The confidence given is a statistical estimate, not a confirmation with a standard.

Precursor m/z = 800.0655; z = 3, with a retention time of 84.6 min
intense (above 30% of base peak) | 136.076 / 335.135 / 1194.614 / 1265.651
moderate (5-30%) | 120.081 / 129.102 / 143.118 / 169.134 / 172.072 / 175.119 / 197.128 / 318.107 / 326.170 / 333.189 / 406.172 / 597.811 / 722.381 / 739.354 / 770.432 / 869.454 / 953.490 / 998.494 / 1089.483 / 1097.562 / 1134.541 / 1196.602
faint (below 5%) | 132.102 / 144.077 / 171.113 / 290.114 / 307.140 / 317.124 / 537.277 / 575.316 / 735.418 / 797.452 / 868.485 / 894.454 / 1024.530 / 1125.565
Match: DLIREVAAQGNDYSMAFLTQR
Confidence in the match: 0.90
Molecular formula: C103H164N30O34S | Calculated mass: 2397.1747 Da | Mass error: -0.0 ppm | Bond coverage: 5 of 20 | Taxon: Homo sapiens | Neutral mass: 2397.175 Da | Stretches of unproven order: D1-A7, Q9-Y13, S14-M15, A16-Q20
Assignments: [(120.081, "Imm-F"), (136.076, "Imm-Y"), (175.119, "y(1)"), (735.418, "y(6)"), (797.452, "b(7)"), (868.485, "b(8)"), (953.490, "y(8)")]

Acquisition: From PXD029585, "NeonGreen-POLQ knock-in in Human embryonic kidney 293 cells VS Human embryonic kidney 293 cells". The analysed material came from Homo sapiens. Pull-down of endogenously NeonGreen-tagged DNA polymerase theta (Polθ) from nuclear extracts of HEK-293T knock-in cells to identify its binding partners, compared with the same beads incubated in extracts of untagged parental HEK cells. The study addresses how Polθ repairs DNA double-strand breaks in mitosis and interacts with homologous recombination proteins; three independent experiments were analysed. Digestion of the proteins employed trypsin. Instrument: Orbitrap Exploris 480 (fragmentation by HCD).